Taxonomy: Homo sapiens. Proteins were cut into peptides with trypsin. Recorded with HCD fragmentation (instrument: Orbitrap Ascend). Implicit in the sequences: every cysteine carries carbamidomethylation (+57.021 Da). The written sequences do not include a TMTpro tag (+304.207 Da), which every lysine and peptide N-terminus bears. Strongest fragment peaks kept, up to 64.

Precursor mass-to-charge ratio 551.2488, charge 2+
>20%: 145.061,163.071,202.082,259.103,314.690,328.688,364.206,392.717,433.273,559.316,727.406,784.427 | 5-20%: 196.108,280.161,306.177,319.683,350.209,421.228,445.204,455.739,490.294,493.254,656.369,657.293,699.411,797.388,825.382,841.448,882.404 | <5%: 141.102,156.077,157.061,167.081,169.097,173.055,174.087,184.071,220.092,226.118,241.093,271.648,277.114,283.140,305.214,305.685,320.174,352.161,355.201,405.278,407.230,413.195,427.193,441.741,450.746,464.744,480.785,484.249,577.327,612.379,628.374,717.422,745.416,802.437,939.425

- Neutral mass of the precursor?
  1100.483 Da, i.e. (m/z − 1.00728) × 2.

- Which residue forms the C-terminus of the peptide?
  Glycine (G)

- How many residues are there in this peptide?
  Its length is 9 residues.

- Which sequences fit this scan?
  QGS(+79.97)PAGGSG
Estimated confidence: high, 99%

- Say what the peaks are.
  {"141.102": "int(PA-CO)", "145.061": "y2-H2O+", "163.071": "y2+", "169.097": "int(PA)", "202.082": "y3-H2O+", "220.092": "y3+", "226.118": "int(PAG)", "259.103": "y4-H2O+", "277.114": "y4+", "283.140": "int(PAGG)", "305.214": "tag ion", "405.278": "a1+", "427.193": "y6-H2O+", "433.273": "b1+", "445.204": "y6+", "490.294": "b2+", "559.316": "b3-H3PO4+", "656.369": "b4-H3PO4+", "657.293": "b3+", "727.406": "b5-H3PO4+", "784.427": "b6-H3PO4+", "797.388": "a5+", "825.382": "b5+", "841.448": "b7-H3PO4+", "882.404": "b6+", "939.425": "b7+"}

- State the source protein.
  Isoform 2 of NF-kappa-B inhibitor beta (NFKBIB, Q15653-2), residues 330 to 338.

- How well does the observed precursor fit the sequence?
  Calculated m/z: 551.2485; error: +0.6 ppm.

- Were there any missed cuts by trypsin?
  Zero.

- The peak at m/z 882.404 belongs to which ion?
  mz=882.404; ion=b6+; description=the first 6 residues (QGSPAG), charge 1+